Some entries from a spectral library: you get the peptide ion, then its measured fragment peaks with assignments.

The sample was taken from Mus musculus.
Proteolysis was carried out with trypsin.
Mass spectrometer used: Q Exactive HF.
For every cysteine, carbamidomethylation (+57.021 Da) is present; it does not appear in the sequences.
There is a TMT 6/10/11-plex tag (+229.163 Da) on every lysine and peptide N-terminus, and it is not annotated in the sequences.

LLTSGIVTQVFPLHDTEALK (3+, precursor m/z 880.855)
101.072;10% <Imm-Q>
110.072;57% <Imm-H>
119.082;6%
120.081;18% <Imm-F>
183.113;9% <internal VT-H2O>
183.150;18% <internal PL-CO>
188.160;4%
201.124;6% <internal VT>
211.144;8% <internal PL>
212.103;4% <internal TQ-H2O>
214.269;4%
217.134;7% <internal FP-CO>
230.114;20% <internal TQ>
230.171;64% <cleaved tag>
245.129;9% <internal FP>
253.094;27% <internal HD>
315.260;10% <a1>
329.182;8% <internal VTQ>
342.219;7%
343.255;27% <b1>
348.204;5% <internal PLH>
376.277;50% <y1>
407.767;9%
456.339;23% <b2>
457.300;9%
463.231;7% <internal PLHD>
473.328;6%
489.361;27% <y2>
498.820;11%
507.825;14%
512.786;5% <y7-H2O++>
521.792;11% <y7++>
554.221;5%
557.387;15% <b3>
560.399;28% <y3>
626.409;4% <b4-H2O>
626.859;6% <y9++>
644.420;13% <b4>
667.307;5%
671.433;5% <y4-H2O>
677.384;13%
683.432;5% <b5-H2O>
689.442;18% <y4>
693.323;4% <internal PLHDTE>
701.441;87% <b5>
764.360;7%
772.480;4% <y5-H2O>
786.531;21% <a6>
790.490;41% <y5>
814.526;100% <b6>
905.517;41% <y6>
913.594;49% <b7>
946.518;7%
970.622;5%
996.632;16% <b8-H2O>
1014.643;19% <b8>
1031.671;7%
1042.576;20% <y7>
1124.691;10% <b9-H2O>
1142.701;17% <b9>
1155.661;7% <y8>
1241.772;12% <b10>
1252.711;20% <y9>
1399.785;5% <y10>
Est. probability: 0.99